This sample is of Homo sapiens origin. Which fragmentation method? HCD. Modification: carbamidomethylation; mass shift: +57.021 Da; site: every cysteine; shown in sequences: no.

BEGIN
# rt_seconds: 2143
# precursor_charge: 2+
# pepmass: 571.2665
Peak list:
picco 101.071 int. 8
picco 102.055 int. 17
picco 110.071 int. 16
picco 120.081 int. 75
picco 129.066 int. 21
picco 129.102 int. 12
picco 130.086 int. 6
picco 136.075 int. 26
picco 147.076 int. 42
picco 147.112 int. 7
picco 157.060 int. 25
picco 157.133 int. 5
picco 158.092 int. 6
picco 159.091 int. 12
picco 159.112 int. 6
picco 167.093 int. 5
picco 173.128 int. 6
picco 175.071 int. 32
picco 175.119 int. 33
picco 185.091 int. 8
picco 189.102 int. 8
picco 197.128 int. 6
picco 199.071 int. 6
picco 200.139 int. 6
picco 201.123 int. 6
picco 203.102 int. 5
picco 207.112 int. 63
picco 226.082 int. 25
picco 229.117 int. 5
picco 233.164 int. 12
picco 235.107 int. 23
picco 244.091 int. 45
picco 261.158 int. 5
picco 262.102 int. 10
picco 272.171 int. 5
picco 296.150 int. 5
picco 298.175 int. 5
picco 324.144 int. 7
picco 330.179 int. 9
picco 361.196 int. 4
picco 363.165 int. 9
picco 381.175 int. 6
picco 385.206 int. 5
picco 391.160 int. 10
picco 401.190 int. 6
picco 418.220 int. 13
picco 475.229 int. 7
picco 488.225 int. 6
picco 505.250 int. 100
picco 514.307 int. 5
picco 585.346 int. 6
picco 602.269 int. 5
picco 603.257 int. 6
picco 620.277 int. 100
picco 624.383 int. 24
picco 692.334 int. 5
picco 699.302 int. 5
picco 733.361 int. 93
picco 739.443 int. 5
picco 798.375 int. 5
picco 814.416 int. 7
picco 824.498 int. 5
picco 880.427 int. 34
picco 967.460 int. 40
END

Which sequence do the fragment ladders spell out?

The precursor ion at m/z 571.2665 carries charge 2+, so its neutral mass is 1140.518 Da.

y series, C-terminal end first, starting from the mass of water plus a proton (19.018):
y1 175.119: +156.101 = R
y2 361.196: +186.077 = W
y3 418.220: +57.024 = G
y4 505.250: +87.030 = S
y5 620.277: +115.027 = D
y6 733.361: +113.084 = L/I
y7 880.427: +147.066 = F
y8 967.460: +87.033 = S
The gap from the last y ion to the whole peptide (MH+) is 174.07, which corresponds to perhaps S + S

b series | from N-terminus | start H+ (1.007):
b2 175.071: +174.064 = perhaps S + S
b3 262.102: +87.031 = S

Putting the steps together: [174.064]SFLDSGWR. This is not a full sequence. Each L may be isoleucine.

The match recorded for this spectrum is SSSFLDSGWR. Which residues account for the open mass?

SS weighs 174.064, for the gap of 174.064.
Its calculated mass is 1140.520 Da, and the precursor gives 1140.518.

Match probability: 99%
Ions assigned: 175.12 = y1 | 361.20 = y2 | 418.22 = y3 | 505.25 = y4 | 620.28 = y5 | 733.36 = y6 | 880.43 = y7 | 967.46 = y8 | 175.07 = b2 | 262.10 = b3 | 158.09 = y1-17 | 401.19 = y3-17 | 488.23 = y4-17 | 602.27 = y5-18 | 475.23 = y8-18^2 | 157.06 = b2-18 | 244.09 = b3-18 | 391.16 = b4-18 | 147.08 = a2 | 201.12 = LD-28 internal | 207.11 = SF-28 internal | 229.12 = LD internal | 233.16 = FL-28 internal | 235.11 = SF internal | 261.16 = FL internal | 120.08 = imm(F) | 159.09 = imm(W)